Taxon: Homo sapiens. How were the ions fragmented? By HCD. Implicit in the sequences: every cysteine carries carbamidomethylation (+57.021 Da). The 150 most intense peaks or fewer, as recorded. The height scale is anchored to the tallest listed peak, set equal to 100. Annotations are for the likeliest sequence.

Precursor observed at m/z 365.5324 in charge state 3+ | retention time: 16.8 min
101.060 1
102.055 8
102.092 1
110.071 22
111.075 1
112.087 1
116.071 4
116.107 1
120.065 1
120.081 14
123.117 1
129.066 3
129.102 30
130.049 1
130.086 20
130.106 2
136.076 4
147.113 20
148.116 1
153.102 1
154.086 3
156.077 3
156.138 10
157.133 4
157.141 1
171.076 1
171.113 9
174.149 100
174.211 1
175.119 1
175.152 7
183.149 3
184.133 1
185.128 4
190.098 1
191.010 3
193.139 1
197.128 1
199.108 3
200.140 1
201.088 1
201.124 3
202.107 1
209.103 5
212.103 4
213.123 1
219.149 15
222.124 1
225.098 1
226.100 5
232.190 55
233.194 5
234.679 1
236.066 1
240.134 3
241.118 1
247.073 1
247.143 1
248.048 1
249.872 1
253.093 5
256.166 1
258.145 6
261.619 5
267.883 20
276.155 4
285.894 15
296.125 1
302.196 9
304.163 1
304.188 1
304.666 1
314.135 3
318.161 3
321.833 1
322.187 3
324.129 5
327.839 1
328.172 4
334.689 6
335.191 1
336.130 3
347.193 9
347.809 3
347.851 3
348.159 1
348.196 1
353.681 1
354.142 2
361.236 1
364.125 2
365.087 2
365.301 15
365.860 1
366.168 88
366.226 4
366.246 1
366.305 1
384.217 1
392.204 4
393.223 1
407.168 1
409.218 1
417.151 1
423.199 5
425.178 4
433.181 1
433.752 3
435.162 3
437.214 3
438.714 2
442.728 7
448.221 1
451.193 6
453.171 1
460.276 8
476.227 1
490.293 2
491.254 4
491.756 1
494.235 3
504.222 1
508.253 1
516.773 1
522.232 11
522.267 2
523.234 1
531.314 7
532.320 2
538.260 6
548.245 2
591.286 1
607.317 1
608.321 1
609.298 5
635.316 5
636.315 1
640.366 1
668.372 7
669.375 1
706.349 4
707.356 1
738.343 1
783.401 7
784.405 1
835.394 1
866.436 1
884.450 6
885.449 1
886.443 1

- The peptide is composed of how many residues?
  Residues: 10.

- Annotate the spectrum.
  147.11 y1; 276.16 y2; 347.19 y3; 460.28 y4; 531.31 y5; 668.37 y6; 334.69 y6^2+; 783.40 y7; 392.20 y7^2+; 884.45 y8; 442.73 y8^2+; 491.25 y9^2+; 327.84 y9^3+; 635.32 b6; 318.16 b6^2+; 129.10 y1-H2O; 130.09 y1-NH3; 258.15 y2-H2O; 866.44 y8-H2O; 183.15 a2; 607.32 a6; 256.17 int(ALA); 296.13 int(PTD-H2O); 314.14 int(PTD); 322.19 int(HAL); 324.13 int(DHA); 336.13 int(TDH-H2O); 354.14 int(TDH); 393.22 int(HALA); 425.18 int(TDHA); 437.21 int(DHAL); 451.19 int(PTDH); 522.23 int(PTDHA); 102.06 imm E; 110.07 imm H; 111.08 imm H 13C; 130.11 y1-H2O 13C; 148.12 y1 13C; 335.19 y6^2+ 13C; 491.76 y9^2+ 13C; 523.23 int(PTDHA) 13C; 532.32 y5 13C; 608.32 a6 13C; 636.32 b6 13C; 669.38 y6 13C; 784.41 y7 13C; 885.45 y8 13C

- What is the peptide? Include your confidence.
  LPTDHALAEK, 99%